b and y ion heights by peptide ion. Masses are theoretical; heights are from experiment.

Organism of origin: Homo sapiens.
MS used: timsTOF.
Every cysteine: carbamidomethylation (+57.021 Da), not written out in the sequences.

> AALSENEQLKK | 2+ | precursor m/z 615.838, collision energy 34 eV
m/z 256.166 (I 59) (b3)
m/z 516.350 (I 80) (y4)
m/z 586.283 (I 100) (b6)
m/z 645.393 (I 37) (y5)
m/z 759.436 (I 48) (y6)
m/z 888.479 (I 73) (y7)
m/z 975.511 (I 92) (y8)
m/z 1088.595 (I 75) (y9)

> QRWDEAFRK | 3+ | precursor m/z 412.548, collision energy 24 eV
m/z 303.214 (I 55) (y2)
m/z 450.282 (I 68) (y3)
m/z 471.246 (I 68) (b3)
m/z 521.319 (I 53) (y4)
m/z 554.288 (I 100) (y8(2+))
m/z 586.273 (I 43) (b4)
m/z 650.362 (I 66) (y5)
m/z 715.316 (I 31) (b5)
m/z 765.389 (I 40) (y6)

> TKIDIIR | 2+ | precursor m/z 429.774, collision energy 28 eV
m/z 230.150 (I 12) (b2)
m/z 288.203 (I 10) (y2)
m/z 343.234 (I 10) (b3)
m/z 401.287 (I 29) (y3)
m/z 458.261 (I 13) (b4)
m/z 516.314 (I 65) (y4)
m/z 571.345 (I 11) (b5)
m/z 629.398 (I 100) (y5)
m/z 757.493 (I 15) (y6)

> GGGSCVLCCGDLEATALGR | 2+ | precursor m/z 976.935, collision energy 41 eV
m/z 232.140 (I 65) (y2)
m/z 416.262 (I 90) (y4)
m/z 419.134 (I 62) (b5)
m/z 517.309 (I 69) (y5)
m/z 518.203 (I 69) (b6)
m/z 588.346 (I 100) (y6)
m/z 631.287 (I 48) (b7)
m/z 717.389 (I 84) (y7)
m/z 791.317 (I 36) (b8)
m/z 830.473 (I 64) (y8)
m/z 945.500 (I 41) (y9)
m/z 951.348 (I 77) (b9)
m/z 1002.521 (I 26) (y10)
m/z 1008.370 (I 74) (b10)
m/z 1162.552 (I 46) (y11)
m/z 1322.583 (I 45) (y12)
m/z 1365.523 (I 30) (b13)
m/z 1435.667 (I 77) (y13)
m/z 1608.645 (I 34) (b16)

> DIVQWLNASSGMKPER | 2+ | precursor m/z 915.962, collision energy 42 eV
m/z 401.214 (I 100) (y3)
m/z 456.245 (I 32) (b4)
m/z 642.325 (I 95) (b5)
m/z 891.435 (I 49) (y8)
m/z 940.489 (I 40) (b8)
m/z 1076.515 (I 65) (y10)
m/z 1189.599 (I 74) (y11)
m/z 1375.679 (I 44) (y12)